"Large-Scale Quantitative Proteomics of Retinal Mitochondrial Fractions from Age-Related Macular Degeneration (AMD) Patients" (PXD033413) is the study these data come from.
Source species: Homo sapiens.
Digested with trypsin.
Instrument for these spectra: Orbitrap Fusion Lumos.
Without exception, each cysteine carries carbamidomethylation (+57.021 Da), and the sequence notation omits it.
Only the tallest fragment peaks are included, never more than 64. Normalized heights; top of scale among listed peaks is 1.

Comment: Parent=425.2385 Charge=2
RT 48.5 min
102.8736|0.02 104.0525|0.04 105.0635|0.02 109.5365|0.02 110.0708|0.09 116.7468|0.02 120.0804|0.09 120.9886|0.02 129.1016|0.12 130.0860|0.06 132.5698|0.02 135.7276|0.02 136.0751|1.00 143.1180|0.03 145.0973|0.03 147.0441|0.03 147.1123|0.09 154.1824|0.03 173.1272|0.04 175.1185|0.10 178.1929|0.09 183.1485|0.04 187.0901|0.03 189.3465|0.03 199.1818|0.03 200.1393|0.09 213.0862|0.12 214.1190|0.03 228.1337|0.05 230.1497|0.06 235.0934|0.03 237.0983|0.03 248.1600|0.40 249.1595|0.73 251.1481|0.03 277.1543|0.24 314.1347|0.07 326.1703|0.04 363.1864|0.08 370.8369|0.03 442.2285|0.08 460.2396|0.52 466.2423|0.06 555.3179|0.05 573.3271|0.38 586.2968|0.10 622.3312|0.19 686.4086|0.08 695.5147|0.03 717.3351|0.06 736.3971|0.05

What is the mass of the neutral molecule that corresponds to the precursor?
848.462 Da [(m/z − 1.00728) × 2].

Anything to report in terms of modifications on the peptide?
The answer is no.

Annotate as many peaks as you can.
147.1123 = y1 | 248.1600 = y2 | 363.1864 = y3 | 460.2396 = y4 | 573.3271 = y5 | 686.4086 = y6 | 277.1543 = b2 | 129.1016 = y1-H2O | 130.0860 = y1-NH3 | 230.1497 = y2-H2O | 442.2285 = y4-H2O | 555.3179 = y5-H2O | 249.1595 = a2 | 213.0862 = internal-PD | 314.1347 = internal-PDT | 326.1703 = internal-LPD | 136.0751 = imm(Y)

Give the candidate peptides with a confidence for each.
- YLLPDTK (99%)

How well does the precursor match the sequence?
The calculated m/z is 425.2395, so the error is -2.3 ppm.